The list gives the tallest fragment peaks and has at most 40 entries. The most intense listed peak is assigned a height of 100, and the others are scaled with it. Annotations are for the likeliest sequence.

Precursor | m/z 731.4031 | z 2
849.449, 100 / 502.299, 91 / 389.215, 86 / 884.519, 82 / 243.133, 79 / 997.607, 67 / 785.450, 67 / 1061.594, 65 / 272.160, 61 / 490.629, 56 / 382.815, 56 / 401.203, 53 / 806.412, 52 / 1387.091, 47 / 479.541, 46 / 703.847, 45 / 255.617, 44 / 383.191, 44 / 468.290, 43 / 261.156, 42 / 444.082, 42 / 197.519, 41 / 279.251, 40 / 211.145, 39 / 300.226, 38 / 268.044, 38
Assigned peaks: y3 261.156; y5 389.215; y6 502.299; y9 849.449; y11 1061.594; b3 272.160; b4 401.203; y9-64 785.450; y10-64 884.519; y11-64 997.607; b4-18 383.191
Suggested sequence: SALELVM(ox)TVIGAGGK [good, 90%]
PTMs: oxidation on M7
Mass error: +0.5 ppm
Explained intensity: 52%
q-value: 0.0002
Protein: DNA gyrase subunit B (gyrB, Q8KAA3)
Precursor neutral mass: 1460.792 Da
Residues whose order the peaks leave open: S1-L3, L5-V6, M7-V9, G11-A12, G13-K15

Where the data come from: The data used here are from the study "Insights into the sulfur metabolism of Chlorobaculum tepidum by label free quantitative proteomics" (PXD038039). Sample from Chlorobaculum tepidum TLS. The sample: material: extracellular sulfur globules; time: 20 hours post incubation. Proteins were subjected to digestion with trypsin. The experiment used HCD for fragmentation.